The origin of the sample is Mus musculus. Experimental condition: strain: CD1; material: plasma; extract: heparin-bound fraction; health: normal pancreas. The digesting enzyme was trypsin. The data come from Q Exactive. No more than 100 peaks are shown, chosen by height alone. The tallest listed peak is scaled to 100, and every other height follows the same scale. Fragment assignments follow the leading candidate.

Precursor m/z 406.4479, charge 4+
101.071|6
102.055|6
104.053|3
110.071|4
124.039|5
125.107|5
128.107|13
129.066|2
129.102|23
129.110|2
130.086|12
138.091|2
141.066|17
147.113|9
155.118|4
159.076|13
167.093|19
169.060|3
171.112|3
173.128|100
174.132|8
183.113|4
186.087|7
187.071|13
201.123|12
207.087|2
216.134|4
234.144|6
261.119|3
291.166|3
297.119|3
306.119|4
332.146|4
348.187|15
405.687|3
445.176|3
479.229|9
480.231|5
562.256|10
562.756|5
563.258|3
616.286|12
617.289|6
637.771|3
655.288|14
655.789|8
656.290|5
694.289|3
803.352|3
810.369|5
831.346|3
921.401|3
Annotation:
- y1, 147.113
- y2, 234.144
- y3, 291.166
- y4, 348.187
- y5, 479.229
- y6, 616.286
- y7, 810.369
- y10(2+), 562.256
- y12(2+), 655.288
- b2, 201.123
- y1-18, 129.102
- y1-17, 130.086
- y2-18, 216.134
- y8-17, 921.401
- b2-18, 183.113
- a2, 173.128
- internal-GE-28, 159.076
- internal-GE-18, 169.060
- internal-IG, 171.112
- internal-GQ, 186.087
- internal-GE, 187.071
- internal-H(cam)H, 332.146
- immonium Q, 101.071
- immonium E, 102.055
- immonium M, 104.053
- immonium H, 110.071
- a2 M+1, 174.132
- y5 M+1, 480.231
- y10(2+) M+1, 562.756
- y10(2+) M+2, 563.258
- y6 M+1, 617.289
- y12(2+) M+1, 655.789
- y12(2+) M+2, 656.290
Possible identities:
1. LSIGEGQQH(cam)HMGGSK (likely, 70%)
Measured neutral mass: 1621.762 Da